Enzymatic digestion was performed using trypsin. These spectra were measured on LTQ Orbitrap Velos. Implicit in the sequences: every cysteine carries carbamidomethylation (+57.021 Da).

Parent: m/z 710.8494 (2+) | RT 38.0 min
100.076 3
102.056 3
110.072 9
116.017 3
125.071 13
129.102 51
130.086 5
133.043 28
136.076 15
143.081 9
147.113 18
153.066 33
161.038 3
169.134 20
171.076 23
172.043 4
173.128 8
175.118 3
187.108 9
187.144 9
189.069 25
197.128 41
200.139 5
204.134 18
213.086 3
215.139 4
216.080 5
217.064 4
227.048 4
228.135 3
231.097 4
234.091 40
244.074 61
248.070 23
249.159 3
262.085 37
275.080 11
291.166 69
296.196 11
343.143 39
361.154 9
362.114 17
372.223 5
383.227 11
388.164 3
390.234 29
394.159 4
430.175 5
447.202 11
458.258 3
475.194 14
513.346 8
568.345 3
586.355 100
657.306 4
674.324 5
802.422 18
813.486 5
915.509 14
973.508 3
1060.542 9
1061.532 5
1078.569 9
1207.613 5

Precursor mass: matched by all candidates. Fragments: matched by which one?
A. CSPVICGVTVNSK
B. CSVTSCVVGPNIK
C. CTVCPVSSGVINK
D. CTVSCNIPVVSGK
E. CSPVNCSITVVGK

D, that is, CTVSCNIPVVSGK.

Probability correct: 99%
Ions assigned: y1 +K = 147.113, y2 +G = 204.134, y3 +S = 291.166, y4 +V = 390.234, y6 +PV = 586.355, y8 +NI = 813.486, y9 +C = 973.508, y10 +S = 1060.542, b2 +CT = 262.085, b3 +V = 361.154, y1-H2O = 129.102, y1-NH3 = 130.086, y2-NH3 = 187.108, y4-H2O = 372.223, y6-H2O = 568.345, b2-H2O = 244.074, b3-H2O = 343.143, b4-H2O = 430.175, a1 = 133.043, a2 = 234.091, internal PV-CO = 169.134, internal PV = 197.128, internal NI-CO = 200.139, internal NI = 228.135, internal SC = 248.070, internal CN = 275.080, internal PVV = 296.196, internal SCN = 362.114, internal PVVS = 383.227, internal CNI = 388.164, internal SCNI = 475.194